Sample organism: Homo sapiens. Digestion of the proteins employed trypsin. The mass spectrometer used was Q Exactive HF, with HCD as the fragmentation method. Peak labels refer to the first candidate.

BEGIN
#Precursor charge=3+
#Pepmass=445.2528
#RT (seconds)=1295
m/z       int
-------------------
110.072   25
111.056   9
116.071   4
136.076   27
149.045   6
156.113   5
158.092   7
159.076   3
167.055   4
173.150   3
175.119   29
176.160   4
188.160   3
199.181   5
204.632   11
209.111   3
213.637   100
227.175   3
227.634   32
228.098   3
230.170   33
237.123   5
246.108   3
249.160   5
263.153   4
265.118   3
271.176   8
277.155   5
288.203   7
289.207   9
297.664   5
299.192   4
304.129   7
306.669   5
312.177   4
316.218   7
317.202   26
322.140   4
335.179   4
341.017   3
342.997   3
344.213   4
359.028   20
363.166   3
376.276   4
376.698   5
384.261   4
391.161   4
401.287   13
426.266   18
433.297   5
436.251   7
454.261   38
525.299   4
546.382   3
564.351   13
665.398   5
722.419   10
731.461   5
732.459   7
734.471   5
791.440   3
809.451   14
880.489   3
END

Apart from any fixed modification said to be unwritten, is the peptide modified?
Modified: yes (a TMT 6/10/11-plex tag on the N-terminus).

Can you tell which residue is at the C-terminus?
Arginine, R.

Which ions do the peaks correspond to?
y1 (175.119), y2 (288.203), y3 (401.287), y4 (564.351), y5 (665.398), y6 (722.419), y7 (809.451), y8 (880.489), b1 (317.202), b2 (454.261), b2(2+) (227.634), b3 (525.299), b3(2+) (263.153), b4(2+) (306.669), b5(2+) (335.179), y1-NH3 (158.092), y2-NH3 (271.176), y3-NH3 (384.261), y7-H2O (791.440), b2-H2O (436.251), b4-H2O(2+) (297.664), b6-H2O(2+) (376.698), a1 (289.207), a2 (426.266), int. AS (159.076), int. LI-CO (199.181), int. LI (227.175), int. SGT-H2O (228.098), int. TY-CO (237.123), int. SGT (246.108), int. YL-CO (249.160), int. TY (265.118), int. YL (277.155), int. GTY-H2O (304.129), int. GTY (322.140), immonium H (110.072), immonium Y (136.076), whole tag (230.170)

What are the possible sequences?
(+229.16)-SHASGTYLIR
Confidence: 99%

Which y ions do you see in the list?
y1, y2, y3, y4, y5, y6, y7 and y8.

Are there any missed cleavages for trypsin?
Zero.

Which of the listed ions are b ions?
b1, b2, b3, b4 and b5.